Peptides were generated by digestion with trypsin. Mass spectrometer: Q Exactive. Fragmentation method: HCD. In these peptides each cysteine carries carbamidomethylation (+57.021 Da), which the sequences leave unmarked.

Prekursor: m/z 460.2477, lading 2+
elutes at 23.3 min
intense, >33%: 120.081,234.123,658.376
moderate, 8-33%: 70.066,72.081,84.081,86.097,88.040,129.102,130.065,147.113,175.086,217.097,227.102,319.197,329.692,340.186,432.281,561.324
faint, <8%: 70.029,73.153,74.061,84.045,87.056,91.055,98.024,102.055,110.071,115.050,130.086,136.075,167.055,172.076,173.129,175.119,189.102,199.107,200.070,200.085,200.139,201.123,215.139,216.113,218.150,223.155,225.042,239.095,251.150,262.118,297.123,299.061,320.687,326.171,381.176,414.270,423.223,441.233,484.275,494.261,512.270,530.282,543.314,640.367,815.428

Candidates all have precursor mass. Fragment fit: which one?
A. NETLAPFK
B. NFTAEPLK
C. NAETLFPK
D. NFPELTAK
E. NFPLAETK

Option D. Matched ions (b and y): 1 for A, 4 for B, 1 for C, 8 for D and 5 for E.

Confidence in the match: 99%
Matched peaks: imm. P 70.066 | imm. T 74.061 | imm. E-18 84.045 | imm. K-17 84.081 | imm. L/I 86.097 | a1 87.056 | imm. E 102.055 | imm. F 120.081 | y1-18 129.102 | y1-17 130.086 | y1 147.113 | internal PE-28 199.107 | y2-18 200.139 | y2-17 201.123 | internal LT 215.139 | y2 218.150 | internal PE 227.102 | a2 234.123 | b2 262.118 | y3 319.197 | y6-18(2+) 320.687 | y6(2+) 329.692 | internal PEL 340.186 | y4-18 414.270 | y4 432.281 | internal PELT 441.233 | internal PELTA 512.270 | y5-18 543.314 | y5 561.324 | y6-18 640.367 | y6 658.376